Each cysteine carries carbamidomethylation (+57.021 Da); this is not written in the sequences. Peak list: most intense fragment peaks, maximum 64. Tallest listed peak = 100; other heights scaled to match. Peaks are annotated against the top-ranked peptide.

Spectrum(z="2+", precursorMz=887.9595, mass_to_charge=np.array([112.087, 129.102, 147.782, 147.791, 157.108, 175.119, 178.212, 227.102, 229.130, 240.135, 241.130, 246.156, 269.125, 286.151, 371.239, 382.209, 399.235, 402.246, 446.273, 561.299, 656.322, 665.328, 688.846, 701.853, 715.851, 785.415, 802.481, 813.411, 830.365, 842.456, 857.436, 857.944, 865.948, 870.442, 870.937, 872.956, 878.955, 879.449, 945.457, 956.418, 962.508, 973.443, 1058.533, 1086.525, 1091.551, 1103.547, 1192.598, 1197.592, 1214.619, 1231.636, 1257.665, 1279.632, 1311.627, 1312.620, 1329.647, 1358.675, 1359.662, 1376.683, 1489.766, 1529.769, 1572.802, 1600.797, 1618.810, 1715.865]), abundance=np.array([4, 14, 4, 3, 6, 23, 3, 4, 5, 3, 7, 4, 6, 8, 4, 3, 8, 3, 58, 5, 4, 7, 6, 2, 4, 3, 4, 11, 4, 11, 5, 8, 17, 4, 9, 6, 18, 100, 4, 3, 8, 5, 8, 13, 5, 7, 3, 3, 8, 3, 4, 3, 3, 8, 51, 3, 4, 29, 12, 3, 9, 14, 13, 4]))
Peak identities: {"175.12": "y1 +R", "246.16": "y2 +A", "446.27": "y4 +TV", "561.30": "y5 +D", "802.48": "y7 +LK", "962.51": "y8 +C", "1091.55": "y9 +E", "1192.60": "y10 +T", "1279.63": "y11 +S", "1376.68": "y12 +P", "688.85": "y12++", "1489.77": "y13 +L", "1618.81": "y14 +E", "286.15": "b2 +RE", "399.24": "b3 +L", "813.41": "b7", "973.44": "b8 +C", "1086.53": "b9 +L", "1214.62": "b10 +K", "1329.65": "b11 +D", "665.33": "b11++", "715.85": "b12++ +T", "1529.77": "b13 +V", "1600.80": "b14 +A", "157.11": "y1-H2O", "229.13": "y2-NH3", "1358.68": "y12-H2O", "1359.66": "y12-NH3", "269.13": "b2-NH3", "382.21": "b3-NH3", "956.42": "b8-NH3", "1197.59": "b10-NH3", "1311.63": "b11-H2O", "1312.62": "b11-NH3", "656.32": "b11-H2O++", "371.24": "a3", "785.42": "a7", "945.46": "a8", "1058.53": "a9", "1572.80": "a14", "878.96": "p-H2O++", "879.45": "p-NH3++", "112.09": "imm R-NH3"}
Candidate: RELPSTECLKDTVAR
ID confidence: high, 99%
Elemental formula: C73H127N23O26S
Mass error: +0.1 ppm
Explained intensity: 80%
Cleavages seen: 14 of 14
Residues whose order the peaks leave open: none

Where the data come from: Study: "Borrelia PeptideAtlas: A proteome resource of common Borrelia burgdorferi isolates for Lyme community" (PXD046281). Sample source (organism): Borreliella burgdorferi. Experimental condition: run type: fraction series; strain: B31-5A4; extract: total proteome, high pH reversed-phase fractionation; fraction: fraction 1.